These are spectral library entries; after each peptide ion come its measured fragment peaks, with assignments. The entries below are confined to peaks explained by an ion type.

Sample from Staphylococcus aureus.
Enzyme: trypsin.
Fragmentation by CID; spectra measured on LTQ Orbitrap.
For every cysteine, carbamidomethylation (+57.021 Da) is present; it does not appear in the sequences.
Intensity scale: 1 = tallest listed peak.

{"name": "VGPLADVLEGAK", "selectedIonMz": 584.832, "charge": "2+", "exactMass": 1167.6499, "ions": [[275.17,0.03,"y3"],[339.24,0.05,"a4"],[367.23,0.02,"b4"],[404.21,0.05,"y4"],[410.28,0.04,"a5"],[438.27,0.08,"b5"],[506.79,1.00,"y10++"],[517.30,0.03,"y5"],[535.30,0.14,"y11++"],[553.30,0.03,"b6"],[616.37,0.03,"y6"],[731.39,0.24,"y7"],[765.45,0.03,"b8"],[802.43,0.27,"y8"],[894.49,0.03,"b9"],[915.51,0.04,"y9"],[1022.55,0.02,"b11"],[1069.59,0.03,"y11"]]}
Posterior probability: 0.99

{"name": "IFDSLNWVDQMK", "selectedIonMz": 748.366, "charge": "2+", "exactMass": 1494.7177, "ions": [[233.16,0.06,"a2"],[261.16,0.06,"b2"],[278.15,0.05,"y2"],[376.19,0.08,"b3"],[388.20,0.04,"y3-H2O"],[389.19,0.04,"y3-NH3"],[406.21,0.08,"y3"],[445.21,0.05,"b4-H2O"],[463.22,0.07,"b4"],[504.21,0.02,"y4-NH3"],[521.24,0.57,"y4"],[548.31,0.07,"a5"],[558.29,0.07,"b5-H2O"],[576.30,0.16,"b5"],[609.78,0.03,"y10-NH3++"],[618.29,0.04,"y10++"],[620.31,0.41,"y5"],[672.34,0.04,"b6-H2O"],[673.32,0.07,"b6-NH3"],[682.82,0.02,"y11-H2O++"],[683.32,0.03,"y11-NH3++"],[690.35,0.12,"b6"],[691.83,0.08,"y11++"],[739.85,0.03,"precursor-NH3++"],[806.39,0.48,"y6"],[858.42,0.04,"b7-H2O"],[859.40,0.11,"b7-NH3"],[876.43,0.12,"b7"],[903.41,0.05,"y7-NH3"],[920.43,1.00,"y7"],[957.48,0.07,"b8-H2O"],[958.47,0.15,"b8-NH3"],[975.49,0.22,"b8"],[1016.49,0.01,"y8-NH3"],[1033.52,0.17,"y8"],[1072.51,0.01,"b9-H2O"],[1073.50,0.03,"b9-NH3"],[1090.52,0.13,"b9"],[1103.53,0.02,"y9-NH3"],[1120.55,0.27,"y9"],[1201.56,0.05,"b10-NH3"],[1217.56,0.06,"y10-H2O"],[1218.57,0.16,"b10"],[1235.57,0.71,"y10"],[1331.61,0.03,"b11-H2O"],[1332.60,0.06,"b11-NH3"],[1349.62,0.13,"b11"],[1382.64,0.04,"y11"]]}
Posterior probability: 0.99

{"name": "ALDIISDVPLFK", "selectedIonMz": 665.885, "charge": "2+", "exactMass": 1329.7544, "ions": [[300.16,0.14,"b3"],[385.25,0.10,"a4"],[413.24,0.29,"b4"],[498.33,0.10,"a5"],[504.32,0.96,"y4"],[526.32,0.45,"b5"],[603.39,0.13,"y5"],[613.36,0.18,"b6"],[718.41,0.27,"y6"],[728.38,0.11,"b7"],[805.45,1.00,"y7"],[809.44,0.12,"b8-H2O"],[827.45,0.80,"b8"],[918.53,0.66,"y8"],[1031.61,0.08,"y9"],[1037.59,0.09,"b10"],[1146.64,0.15,"y10"],[1184.65,0.19,"b11"]]}
Posterior probability: 0.99

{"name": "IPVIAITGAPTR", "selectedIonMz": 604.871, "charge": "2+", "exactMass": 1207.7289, "ions": [[197.13,0.06,"internal PV"],[211.14,0.06,"b2"],[310.21,0.34,"b3"],[356.19,0.07,"y3-NH3"],[373.22,0.35,"y3"],[381.25,0.27,"internal PVIA"],[395.30,0.14,"a4"],[423.30,0.21,"b4"],[444.26,0.26,"y4"],[466.34,0.09,"a5"],[494.33,0.63,"b5"],[501.28,0.90,"y5"],[548.33,0.65,"y11++"],[584.31,0.03,"y6-H2O"],[585.30,0.05,"y6-NH3"],[595.38,0.06,"internal PVIAIT"],[595.87,0.10,"precursor-H2O++"],[602.33,0.07,"y6"],[690.45,0.20,"b7-H2O"],[708.47,0.25,"b7"],[715.41,0.76,"y7"],[747.48,0.03,"b8-H2O"],[765.49,0.09,"b8"],[786.45,1.00,"y8"],[836.52,0.23,"b9"],[899.53,0.63,"y9"],[998.60,0.31,"y10"],[1095.65,0.05,"y11"]]}
Posterior probability: 0.99